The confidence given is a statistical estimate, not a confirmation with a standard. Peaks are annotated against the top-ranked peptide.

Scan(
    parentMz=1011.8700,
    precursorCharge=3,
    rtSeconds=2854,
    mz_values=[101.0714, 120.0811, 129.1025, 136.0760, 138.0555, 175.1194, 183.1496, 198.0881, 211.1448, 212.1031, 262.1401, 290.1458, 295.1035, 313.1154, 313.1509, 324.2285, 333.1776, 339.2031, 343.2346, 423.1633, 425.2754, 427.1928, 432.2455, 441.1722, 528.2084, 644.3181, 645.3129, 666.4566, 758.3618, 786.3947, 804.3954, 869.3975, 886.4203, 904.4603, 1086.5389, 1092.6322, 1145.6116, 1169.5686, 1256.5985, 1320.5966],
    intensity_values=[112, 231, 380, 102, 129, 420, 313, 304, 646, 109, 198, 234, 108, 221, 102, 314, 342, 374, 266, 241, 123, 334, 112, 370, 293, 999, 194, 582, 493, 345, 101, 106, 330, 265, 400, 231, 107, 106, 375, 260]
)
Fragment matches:
- y5, 644.3181
- b6, 666.4566
- y6, 758.3618
- y1, 175.1194
- y9, 1086.5389
- y11-CH4SO, 1256.5985
- PLQ internal, 339.2031
- PSQN internal, 427.1928
- y7, 886.4203
- PLL internal, 324.2285
- b3, 343.2346
- y11, 1320.5966
- y2, 290.1458
- b10, 1092.6322
- ITPL internal, 425.2754
- immonium Q, 101.0714
- y10-CH4SO, 1169.5686
- y7-NH3, 869.3975
- PSQ internal, 313.1509
Assignment: KITPLLPSQNPSPLQVSM[+15.9949]SLQNPAWDR
Assignment confidence: 90%
Molecular formula: C134H217N37O41S
Calculated monoisotopic mass: 3032.5753 Da
Share of listed intensity explained: 55%
Cleavages seen: 10 of 26
Protein match: Testis-expressed protein 44 (TEX44, Q53QW1)
Location: 84-110
Protein's organism: Homo sapiens
Measured neutral mass: 3032.588 Da
Stretches of unproven order: K1-T3, P4-L6, P7-N10, P11-V16, S17-M18, S19-L20, P23-W25

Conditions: The biological material was derived from Homo sapiens. Sample conditions: material: ejaculated spermatozoa. Digestion: trypsin. Note that fragmentation was by HCD.